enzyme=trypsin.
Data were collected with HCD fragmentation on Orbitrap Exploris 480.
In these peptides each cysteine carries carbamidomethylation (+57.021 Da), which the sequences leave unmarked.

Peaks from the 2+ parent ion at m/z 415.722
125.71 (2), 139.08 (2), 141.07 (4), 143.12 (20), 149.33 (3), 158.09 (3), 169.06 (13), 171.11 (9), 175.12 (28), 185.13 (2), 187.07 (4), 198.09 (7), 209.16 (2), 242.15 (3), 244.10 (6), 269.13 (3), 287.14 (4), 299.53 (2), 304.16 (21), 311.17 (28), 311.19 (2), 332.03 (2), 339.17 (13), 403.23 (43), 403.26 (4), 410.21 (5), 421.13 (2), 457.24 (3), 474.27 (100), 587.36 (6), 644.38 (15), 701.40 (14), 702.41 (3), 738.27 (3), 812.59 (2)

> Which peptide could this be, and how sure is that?
#1 EGGLAVER, probability 99%

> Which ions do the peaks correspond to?
143.12 = GL-CO internal; 158.09 = y1-NH3; 169.06 = b2-H2O; 171.11 = GL internal; 175.12 = y1; 185.13 = LA internal; 187.07 = b2; 242.15 = GLA internal; 244.10 = b3; 287.14 = y2-NH3; 304.16 = y2; 339.17 = b4-H2O; 403.23 = y3; 410.21 = b5-H2O; 457.24 = y4-NH3; 474.27 = y4; 587.36 = y5; 644.38 = y6; 701.40 = y7

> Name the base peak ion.
m/z 474.27 is identified as y4, representing the last 4 residues (AVER), charge 1+.

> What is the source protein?
Conserved oligomeric Golgi complex subunit 4-like (LOC113501476, A0A7E5WCI8), residues 55 to 62.

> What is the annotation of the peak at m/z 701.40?
m/z: 701.40 | Ion: y7 | Description: the last 7 residues (GGLAVER), charge 1+

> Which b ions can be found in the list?
b2 and b3.